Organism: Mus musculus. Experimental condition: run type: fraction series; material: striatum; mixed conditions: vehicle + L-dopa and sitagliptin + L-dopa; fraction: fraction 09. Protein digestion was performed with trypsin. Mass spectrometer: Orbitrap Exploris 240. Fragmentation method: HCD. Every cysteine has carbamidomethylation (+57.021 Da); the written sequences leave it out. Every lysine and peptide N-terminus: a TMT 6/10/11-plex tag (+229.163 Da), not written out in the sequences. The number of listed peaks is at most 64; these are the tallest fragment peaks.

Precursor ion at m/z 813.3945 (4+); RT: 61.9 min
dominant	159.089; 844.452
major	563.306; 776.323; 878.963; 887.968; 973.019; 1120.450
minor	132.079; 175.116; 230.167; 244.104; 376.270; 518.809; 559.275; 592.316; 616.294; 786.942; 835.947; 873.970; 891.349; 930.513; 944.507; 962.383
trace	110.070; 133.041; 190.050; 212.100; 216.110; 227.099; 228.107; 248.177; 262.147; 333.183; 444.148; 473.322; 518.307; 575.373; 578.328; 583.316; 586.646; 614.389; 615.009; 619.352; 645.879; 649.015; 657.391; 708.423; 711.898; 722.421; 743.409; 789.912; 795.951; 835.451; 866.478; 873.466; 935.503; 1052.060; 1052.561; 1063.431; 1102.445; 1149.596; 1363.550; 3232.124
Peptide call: KLERLESEEDSIGWGTADCGPEASR
Chance of being right: 0.99
Chemical formula: C131[13C]8H222N36[15N]2O49S; Intensity explained: 76%; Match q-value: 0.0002; Precursor neutral mass: 3249.549 Da; Order not fixed by the main ion series: K1-E6, S7-E8, P21-E22
Fragment annotation: 175.116 -> y1, 262.147 -> y2, 333.183 -> y3, 559.275 -> y5, 616.294 -> y6, 776.323 -> y7, 891.349 -> y8, 962.383 -> y9, 1063.431 -> y10, 1120.450 -> y11, 1363.550 -> y13, 614.389 -> b6^2+, 722.421 -> b8^2+, 786.942 -> b9^2+, 844.452 -> b10^2+, 563.306 -> b10^3+, 887.968 -> b11^2+, 592.316 -> b11^3+, 944.507 -> b12^2+, 973.019 -> b13^2+, 649.015 -> b13^3+, 1102.445 -> y11-H2O, 835.451 -> b10-H2O^2+, 835.947 -> b10-NH3^2+, 878.963 -> b11-H2O^2+, 935.503 -> b12-H2O^2+, 216.110 -> internal GW-CO, 227.099 -> internal PE, 244.104 -> internal GW, 444.148 -> internal CGPE, 133.041 -> imm C(cam), 159.089 -> imm W, 230.167 -> cleaved tag